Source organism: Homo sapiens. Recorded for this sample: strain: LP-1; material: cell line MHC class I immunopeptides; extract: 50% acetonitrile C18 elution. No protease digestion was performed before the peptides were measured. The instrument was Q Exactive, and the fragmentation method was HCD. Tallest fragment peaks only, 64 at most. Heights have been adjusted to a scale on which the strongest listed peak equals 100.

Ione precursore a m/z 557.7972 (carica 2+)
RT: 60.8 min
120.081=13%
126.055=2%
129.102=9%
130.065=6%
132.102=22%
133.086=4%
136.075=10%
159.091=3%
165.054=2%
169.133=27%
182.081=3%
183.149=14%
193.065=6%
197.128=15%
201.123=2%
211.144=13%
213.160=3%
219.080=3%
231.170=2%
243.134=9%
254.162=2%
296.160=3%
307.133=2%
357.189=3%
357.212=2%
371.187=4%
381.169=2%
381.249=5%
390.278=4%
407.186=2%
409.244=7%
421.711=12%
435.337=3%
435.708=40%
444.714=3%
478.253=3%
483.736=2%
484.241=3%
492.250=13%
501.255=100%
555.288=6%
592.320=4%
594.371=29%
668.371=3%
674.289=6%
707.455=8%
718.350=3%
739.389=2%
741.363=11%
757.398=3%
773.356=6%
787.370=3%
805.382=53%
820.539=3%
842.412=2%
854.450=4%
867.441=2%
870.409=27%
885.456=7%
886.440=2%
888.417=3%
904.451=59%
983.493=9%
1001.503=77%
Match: IPVSRDWEL
Estimated confidence: very strong
Could also be: nothing close
Calculated mass: 1113.5819 Da
Backbone bonds with an ion: 7 of 8
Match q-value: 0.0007
Organism: Homo sapiens
Measured neutral mass: 1113.580 Da
Residues the ladder does not order: R5-D6
Peak assignments:
120.081=13% [unassigned]
126.055=2% [unassigned]
129.102=9% [unassigned]
130.065=6% [unassigned]
132.102=22% [y1]
133.086=4% [unassigned]
136.075=10% [unassigned]
159.091=3% [immonium W]
165.054=2% [unassigned]
169.133=27% [int. PV-CO]
182.081=3% [unassigned]
183.149=14% [a2]
193.065=6% [unassigned]
197.128=15% [int. PV]
201.123=2% [unassigned]
211.144=13% [b2]
213.160=3% [unassigned]
219.080=3% [unassigned]
231.170=2% [unassigned]
243.134=9% [y2-H2O]
254.162=2% [unassigned]
296.160=3% [unassigned]
307.133=2% [unassigned]
357.189=3% [unassigned]
357.212=2% [unassigned]
371.187=4% [unassigned]
381.169=2% [unassigned]
381.249=5% [unassigned]
390.278=4% [unassigned]
407.186=2% [unassigned]
409.244=7% [unassigned]
421.711=12% [unassigned]
435.337=3% [unassigned]
435.708=40% [unassigned]
444.714=3% [unassigned]
478.253=3% [unassigned]
483.736=2% [b8-NH3²⁺]
484.241=3% [b8-NH3²⁺ 13C]
492.250=13% [b8²⁺]
501.255=100% [y8²⁺]
555.288=6% [int. PVSRD]
592.320=4% [unassigned]
594.371=29% [unassigned]
668.371=3% [b6]
674.289=6% [unassigned]
707.455=8% [unassigned]
718.350=3% [y5]
739.389=2% [unassigned]
741.363=11% [int. PVSRDW]
757.398=3% [unassigned]
773.356=6% [unassigned]
787.370=3% [y6-H2O]
805.382=53% [y6]
820.539=3% [unassigned]
842.412=2% [unassigned]
854.450=4% [b7]
867.441=2% [unassigned]
870.409=27% [unassigned]
885.456=7% [unassigned]
886.440=2% [y7-H2O]
888.417=3% [unassigned]
904.451=59% [y7]
983.493=9% [b8]
1001.503=77% [y8]